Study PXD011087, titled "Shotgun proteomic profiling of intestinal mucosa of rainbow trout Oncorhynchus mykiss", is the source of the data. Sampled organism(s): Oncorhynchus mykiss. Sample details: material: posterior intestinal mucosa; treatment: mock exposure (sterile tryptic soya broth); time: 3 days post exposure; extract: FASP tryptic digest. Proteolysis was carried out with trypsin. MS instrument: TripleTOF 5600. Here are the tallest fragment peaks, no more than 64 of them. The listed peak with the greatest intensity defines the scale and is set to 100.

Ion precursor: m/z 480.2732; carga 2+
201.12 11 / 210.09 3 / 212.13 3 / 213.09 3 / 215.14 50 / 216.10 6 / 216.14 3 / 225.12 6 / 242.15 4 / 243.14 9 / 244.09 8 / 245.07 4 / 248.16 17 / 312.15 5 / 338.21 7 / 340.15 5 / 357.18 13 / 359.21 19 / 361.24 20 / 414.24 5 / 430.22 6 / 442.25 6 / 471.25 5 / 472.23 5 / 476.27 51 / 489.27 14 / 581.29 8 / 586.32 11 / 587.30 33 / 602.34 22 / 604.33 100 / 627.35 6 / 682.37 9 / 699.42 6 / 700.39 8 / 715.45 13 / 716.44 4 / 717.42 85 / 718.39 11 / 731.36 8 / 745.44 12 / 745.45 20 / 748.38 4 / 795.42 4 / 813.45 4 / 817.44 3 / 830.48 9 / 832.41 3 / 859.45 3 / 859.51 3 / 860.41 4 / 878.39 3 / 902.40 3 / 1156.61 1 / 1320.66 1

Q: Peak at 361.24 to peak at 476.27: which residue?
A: Between the peaks lies a gap of 115.03, matching aspartate (D), for which the residue mass is 115.03.

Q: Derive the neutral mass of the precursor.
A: It is 958.532 Da, since (m/z − 1.00728) × 2 gives that value.

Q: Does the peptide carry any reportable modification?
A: No modification to report.

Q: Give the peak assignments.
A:
m/z 248.16: y2 +TK
m/z 361.24: y3 +L
m/z 476.27: y4 +D
m/z 604.33: y5 +Q
m/z 717.42: y6 +I
m/z 359.21: y6++
m/z 830.48: y7 +I
m/z 243.14: b2 +EI
m/z 813.45: b7
m/z 586.32: y5-H2O
m/z 587.30: y5-NH3
m/z 700.39: y6-NH3
m/z 225.12: b2-H2O
m/z 338.21: b3-H2O
m/z 581.29: b5-H2O
m/z 795.42: b7-H2O
m/z 215.14: a2
m/z 216.10: internal QD-CO
m/z 244.09: internal QD
m/z 357.18: internal IQD

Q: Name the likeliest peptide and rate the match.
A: EIIQDLTK 99%

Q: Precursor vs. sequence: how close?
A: Theoretical m/z = 480.2740, thus error = -1.7 ppm.

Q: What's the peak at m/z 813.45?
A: The peak at m/z 813.45 belongs to b7, i.e. the first 7 residues (EIIQDLT), charge 1+.